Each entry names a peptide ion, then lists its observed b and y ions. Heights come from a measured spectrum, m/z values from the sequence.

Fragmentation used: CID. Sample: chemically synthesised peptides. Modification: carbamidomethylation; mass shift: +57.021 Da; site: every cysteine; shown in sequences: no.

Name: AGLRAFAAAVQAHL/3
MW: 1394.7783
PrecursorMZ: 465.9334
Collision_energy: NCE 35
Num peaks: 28
234.632 30 y4 2+
242.150 10 b3
269.161 180 y2
284.166 270 y5 2+
308.682 30 b6 2+
319.685 300 y6 2+
340.198 280 y3
344.200 120 b7 2+
355.203 190 y7 2+
379.719 579 b8 2+
390.722 40 y8 2+
398.251 30 b4
415.238 999 b9 2+
469.288 20 b5
528.801 290 b11 2+
564.320 70 b12 2+
567.325 829 y5
616.357 80 b6
632.849 170 b13 2+
634.367 50 y12 2+
638.362 450 y6
662.878 20 y13 2+
687.394 240 b7
709.399 110 y7
758.431 290 b8
780.436 30 y8
829.468 380 b9
928.536 20 b10

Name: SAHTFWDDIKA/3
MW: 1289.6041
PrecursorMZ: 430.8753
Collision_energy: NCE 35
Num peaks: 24
159.076 52 b2
199.095 26 b4 2+
218.150 65 y2
223.634 26 y4 2+
272.629 65 b5 2+
281.148 156 y5 2+
296.135 13 b3
331.234 272 y3
365.669 999 b6 2+
374.187 260 y6 2+
397.183 52 b4
423.182 337 b7 2+
446.261 415 y4
447.721 104 y7 2+
480.696 260 b8 2+
537.238 91 b9 2+
544.251 182 b5
561.288 597 y5
601.285 39 b10 2+
602.293 39 y10 2+
730.331 91 b6
747.367 52 y6
845.358 26 b7
1073.469 26 b9

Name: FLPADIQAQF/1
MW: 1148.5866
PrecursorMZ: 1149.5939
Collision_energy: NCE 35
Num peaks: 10
493.241 70 y4
544.277 30 b5
606.325 40 y5
657.361 110 b6
721.352 20 y6
785.419 160 b7
856.456 300 b8
889.441 999 y8
984.515 599 b9
1002.525 20 y9

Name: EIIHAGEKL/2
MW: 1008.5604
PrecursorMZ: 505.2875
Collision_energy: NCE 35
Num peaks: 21
243.134 470 b2
259.153 20 y5 2+
260.197 280 y2
311.171 40 b6 2+
327.682 380 y6 2+
356.218 100 b3
375.693 100 b7 2+
384.224 749 y7 2+
389.239 80 y3
439.740 909 b8 2+
440.766 480 y8 2+
446.261 450 y4
493.277 250 b4
517.298 709 y5
564.314 220 b5
621.336 80 b6
654.357 949 y6
750.378 420 b7
767.441 999 y7
878.473 310 b8
880.525 10 y8

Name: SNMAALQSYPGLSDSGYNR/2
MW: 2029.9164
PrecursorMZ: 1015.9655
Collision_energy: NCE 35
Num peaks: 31
452.225 10 y3
475.197 30 b5
509.247 20 y4
588.281 100 b6
596.279 50 y5
614.783 10 y11 2+
658.299 20 y12 2+
711.306 50 y6
716.340 50 b7
798.338 160 y7
803.372 110 b8
849.908 20 y16 2+
911.422 40 y8
915.428 30 y17 2+
966.435 190 b9
968.443 60 y9
972.449 40 y18 2+
1063.488 20 b10
1065.496 999 y10
1228.559 180 y11
1233.593 90 b12
1315.591 240 y12
1320.625 20 b13
1443.650 100 y13
1522.684 20 b15
1556.734 50 y14
1579.706 10 b16
1627.771 30 y15
1698.808 10 y16
1742.769 10 b17
1856.812 30 b18

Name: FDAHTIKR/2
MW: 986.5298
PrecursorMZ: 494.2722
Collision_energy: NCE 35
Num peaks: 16
175.119 110 y1
263.103 60 b2
303.214 40 y2
327.706 120 y5 2+
334.140 20 b3
363.224 999 y6 2+
416.298 110 y3
420.738 130 y7 2+
471.199 110 b4
517.346 300 y4
572.246 50 b5
654.405 100 y5
685.330 50 b6
725.442 70 y6
813.425 60 b7
840.469 10 y7

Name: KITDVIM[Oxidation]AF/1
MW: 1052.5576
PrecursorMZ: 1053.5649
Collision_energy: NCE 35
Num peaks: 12
343.234 20 b3
384.159 40 y3
458.261 160 b4
497.243 40 y4
557.329 280 b5
596.311 20 y5
670.413 649 b6
711.338 40 y6
812.386 40 y7
817.449 350 b7
888.486 999 b8
925.470 30 y8

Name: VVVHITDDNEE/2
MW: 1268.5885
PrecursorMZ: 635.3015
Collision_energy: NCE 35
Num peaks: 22
274.681 32 b5 2+
277.103 129 y2
325.205 64 b6 2+
391.146 97 y3
435.271 32 b4
440.232 64 b8 2+
486.699 64 y8 2+
497.254 419 b9 2+
506.173 129 y4
536.233 97 y9 2+
548.355 612 b5
561.775 999 b10 2+
585.767 290 y10 2+
621.200 419 y5
649.403 226 b6
722.247 64 y6
764.430 193 b7
835.332 129 y7
879.457 97 b8
993.500 226 b9
1071.459 64 y9
1122.543 258 b10

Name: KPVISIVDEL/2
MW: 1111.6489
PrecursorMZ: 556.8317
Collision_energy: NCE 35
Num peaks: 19
226.155 40 b2
261.145 100 y2
325.223 100 b3
369.250 20 b7 2+
376.171 290 y3
426.763 210 b8 2+
438.307 460 b4
475.240 260 y4
491.284 729 b9 2+
525.340 250 b5
588.324 60 y5
638.424 430 b6
675.356 250 y6
737.492 999 b7
788.440 70 y7
852.519 579 b8
887.508 30 y8
981.562 809 b9
984.561 10 y9

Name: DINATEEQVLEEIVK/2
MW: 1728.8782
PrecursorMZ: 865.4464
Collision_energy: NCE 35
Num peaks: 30
246.181 40 y2
343.161 180 b3
359.265 190 y3
414.198 300 b4
415.255 40 y7 2+
488.308 639 y4
515.246 190 b5
608.327 40 y10 2+
617.350 939 y5
644.289 150 b6
658.851 40 y11 2+
694.369 40 y12 2+
730.435 989 y6
751.391 689 y13 2+
773.331 230 b7
807.933 10 y14 2+
829.503 519 y7
901.390 160 b8
957.562 599 y8
1000.458 619 b9
1086.604 999 y9
1113.542 529 b10
1215.647 859 y10
1242.585 440 b11
1316.694 989 y11
1371.627 230 b12
1387.731 260 y12
1484.712 280 b13
1501.774 70 y13
1583.780 360 b14

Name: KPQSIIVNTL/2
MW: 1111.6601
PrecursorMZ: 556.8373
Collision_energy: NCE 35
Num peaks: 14
226.155 40 b2
233.150 160 y2
347.193 160 y3
354.214 40 b3
383.745 10 b7 2+
441.246 70 b4
446.261 110 y4
491.290 999 b9 2+
667.414 370 b6
759.461 10 y7
766.482 539 b7
880.525 330 b8
887.520 20 y8
981.573 60 b9

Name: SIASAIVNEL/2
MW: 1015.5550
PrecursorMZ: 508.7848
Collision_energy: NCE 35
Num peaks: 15
201.123 60 b2
261.145 30 y2
272.160 40 b3
359.193 70 b4
375.187 440 y3
430.230 230 b5
474.256 959 y4
543.314 999 b6
587.340 260 y5
642.382 490 b7
658.377 70 y6
745.409 80 y7
756.425 90 b8
816.446 90 y8
885.468 260 b9

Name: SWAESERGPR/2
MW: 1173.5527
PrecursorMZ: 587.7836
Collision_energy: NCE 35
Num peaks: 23
175.119 94 y1
272.172 109 y2
274.119 640 b2
307.672 31 y5 2+
329.193 546 y3
345.156 187 b3
351.188 999 y6 2+
415.709 109 y7 2+
451.228 312 y8 2+
452.201 31 b8 2+
474.198 109 b4
485.294 968 y4
500.728 31 b9 2+
544.268 187 y9 2+
561.230 125 b5
614.337 47 y5
690.273 94 b6
701.369 172 y6
830.411 94 y7
846.374 375 b7
901.449 172 y8
903.396 172 b8
1000.448 172 b9

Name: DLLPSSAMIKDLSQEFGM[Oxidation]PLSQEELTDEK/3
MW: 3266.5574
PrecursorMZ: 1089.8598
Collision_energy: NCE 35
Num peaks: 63
342.202 30 b3
367.682 20 y6 2+
391.182 50 y3
439.255 20 b4
492.230 90 y4
496.233 40 y8 2+
526.287 20 b5
528.792 10 b10 2+
586.305 20 b11 2+
605.314 100 y5
613.319 100 b6
644.817 330 y11 2+
684.356 60 b7
686.363 40 b13 2+
718.335 160 y12 2+
734.357 90 y6
746.845 110 y13 2+
750.392 40 b14 2+
814.914 50 b15 2+
815.397 100 b8
820.380 290 y14 2+
863.399 150 y7
888.448 150 b16 2+
916.959 70 b17 2+
928.481 120 b9
948.930 100 y16 2+
990.476 480 b18 2+
991.458 320 y8
992.446 250 y17 2+
1048.988 190 y18 2+
1056.576 110 b10
1078.490 490 y9
1106.502 20 y19 2+
1139.061 80 b21 2+
1170.549 200 y20 2+
1171.603 140 b11
1191.574 80 y10
1203.090 90 b22 2+
1227.091 70 y21 2+
1267.611 90 b23 2+
1284.687 220 b12
1288.627 999 y11
1292.611 130 y22 2+
1328.130 200 y23 2+
1332.133 210 b24 2+
1371.719 140 b13
1388.675 160 b25 2+
1415.162 100 y25 2+
1435.662 110 y12
1439.198 70 b26 2+
1463.688 929 y26 2+
1492.684 190 y13
1496.712 110 b27 2+
1499.777 110 b14
1520.230 60 y27 2+
1561.233 80 b28 2+
1576.772 20 y28 2+
1628.820 70 b15
1639.752 70 y14
1768.795 30 y15
1775.888 60 b16
1832.910 30 b17
1979.945 70 b18